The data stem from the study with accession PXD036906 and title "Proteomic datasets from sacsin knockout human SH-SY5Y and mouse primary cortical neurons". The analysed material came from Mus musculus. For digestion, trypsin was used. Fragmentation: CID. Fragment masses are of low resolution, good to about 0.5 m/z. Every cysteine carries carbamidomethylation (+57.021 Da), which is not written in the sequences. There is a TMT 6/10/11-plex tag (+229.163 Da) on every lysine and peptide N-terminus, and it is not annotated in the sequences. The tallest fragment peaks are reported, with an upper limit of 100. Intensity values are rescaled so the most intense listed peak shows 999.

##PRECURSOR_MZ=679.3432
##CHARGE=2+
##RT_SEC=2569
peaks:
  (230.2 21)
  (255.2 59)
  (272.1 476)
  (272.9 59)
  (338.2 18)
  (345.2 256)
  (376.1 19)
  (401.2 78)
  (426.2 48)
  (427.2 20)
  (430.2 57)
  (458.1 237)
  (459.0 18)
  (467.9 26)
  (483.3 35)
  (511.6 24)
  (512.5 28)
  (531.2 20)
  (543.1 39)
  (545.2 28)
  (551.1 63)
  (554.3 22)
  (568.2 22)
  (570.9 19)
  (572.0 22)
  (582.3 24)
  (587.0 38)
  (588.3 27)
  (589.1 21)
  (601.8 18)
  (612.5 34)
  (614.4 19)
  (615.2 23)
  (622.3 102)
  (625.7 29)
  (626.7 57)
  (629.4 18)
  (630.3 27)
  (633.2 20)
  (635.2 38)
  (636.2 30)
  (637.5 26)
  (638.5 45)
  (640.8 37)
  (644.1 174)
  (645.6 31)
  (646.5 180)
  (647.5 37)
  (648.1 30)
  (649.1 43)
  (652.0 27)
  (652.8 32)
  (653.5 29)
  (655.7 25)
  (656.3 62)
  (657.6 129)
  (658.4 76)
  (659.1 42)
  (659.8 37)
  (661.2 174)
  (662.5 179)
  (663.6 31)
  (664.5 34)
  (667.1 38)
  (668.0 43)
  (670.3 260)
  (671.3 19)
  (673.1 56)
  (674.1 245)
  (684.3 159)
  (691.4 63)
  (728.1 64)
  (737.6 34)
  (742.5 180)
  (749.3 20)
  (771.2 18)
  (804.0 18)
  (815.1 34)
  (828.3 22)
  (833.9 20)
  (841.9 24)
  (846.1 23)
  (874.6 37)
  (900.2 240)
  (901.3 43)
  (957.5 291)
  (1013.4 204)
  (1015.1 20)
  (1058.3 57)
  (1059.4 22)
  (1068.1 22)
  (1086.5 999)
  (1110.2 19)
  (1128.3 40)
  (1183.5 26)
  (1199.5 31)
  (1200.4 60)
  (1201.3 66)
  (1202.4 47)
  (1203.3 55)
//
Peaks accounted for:
| m/z | ion |
|---|---|
| 1086.5 | b8 |
| 272.1 | y2 |
| 957.5 | b7 |
| 670.3 | parent-H2O 2+ |
| 345.2 | b1 |
| 674.1 | y6 |
| 900.2 | y8 |
| 458.1 | b2 |
| 1013.4 | y9 |
| 684.3 | b4 |
| 401.2 | y3 |
| 255.2 | y2-NH3 |
| 430.2 | a2 |
| 901.3 | y8 iso1 |
| 1183.5 | b9 |
| 828.3 | b6 |
| 459.0 | b2 iso1 |
Top hit: DLPESGEEPR
Assignment confidence: 99%
Modified residues: only the fixed ones; Formula: C54[13C]4H93N14[15N]O22; Monoisotopic mass: 1356.6724 Da; Intensity explained: 50%; Source protein: Ran-binding protein 3 (Ranbp3, A0A3B2WCL5); Position in protein: 33-42; Observed mass: 1356.672 Da